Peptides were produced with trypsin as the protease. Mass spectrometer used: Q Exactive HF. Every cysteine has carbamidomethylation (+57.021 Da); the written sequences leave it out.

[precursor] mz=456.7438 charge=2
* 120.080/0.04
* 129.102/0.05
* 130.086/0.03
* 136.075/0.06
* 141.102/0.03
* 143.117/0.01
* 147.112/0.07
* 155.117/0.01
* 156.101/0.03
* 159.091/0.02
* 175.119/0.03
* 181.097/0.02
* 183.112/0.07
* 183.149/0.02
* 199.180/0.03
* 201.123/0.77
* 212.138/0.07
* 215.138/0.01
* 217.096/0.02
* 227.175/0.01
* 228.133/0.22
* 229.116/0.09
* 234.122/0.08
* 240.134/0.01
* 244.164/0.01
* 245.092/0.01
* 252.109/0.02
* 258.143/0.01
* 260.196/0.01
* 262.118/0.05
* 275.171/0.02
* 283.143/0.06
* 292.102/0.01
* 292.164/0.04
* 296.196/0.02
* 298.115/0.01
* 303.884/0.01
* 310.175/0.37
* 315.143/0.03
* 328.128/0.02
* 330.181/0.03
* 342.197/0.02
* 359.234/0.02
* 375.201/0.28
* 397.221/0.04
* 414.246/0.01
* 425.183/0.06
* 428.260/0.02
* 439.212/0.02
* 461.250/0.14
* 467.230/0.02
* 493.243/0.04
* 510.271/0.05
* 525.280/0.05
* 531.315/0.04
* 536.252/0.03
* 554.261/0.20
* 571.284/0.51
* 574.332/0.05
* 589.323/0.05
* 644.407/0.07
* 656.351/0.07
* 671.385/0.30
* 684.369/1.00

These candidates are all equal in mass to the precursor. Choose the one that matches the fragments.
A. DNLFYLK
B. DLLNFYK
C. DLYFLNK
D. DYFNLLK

The answer is B. Matched b and y ions stand at 2 for A, 6 for B, 3 for C and 3 for D.

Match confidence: 90%
Peak assignments: imm(F) (120.08), y1-H2O+ (129.10), y1-NH3+ (130.09), imm(Y) (136.08), y1+ (147.11), int(LL-CO) (199.18), a2+ (201.12), int(LL) (227.18), int(LN) (228.13), b2+ (229.12), int(NF-CO) (234.12), int(NF) (262.12), y2-H2O+ (292.16), y2+ (310.18), b3+ (342.20), int(LNF) (375.20), int(NFY) (425.18), b4-NH3+ (439.21), y4-NH3+ (554.26), y4+ (571.28), y5+ (684.37)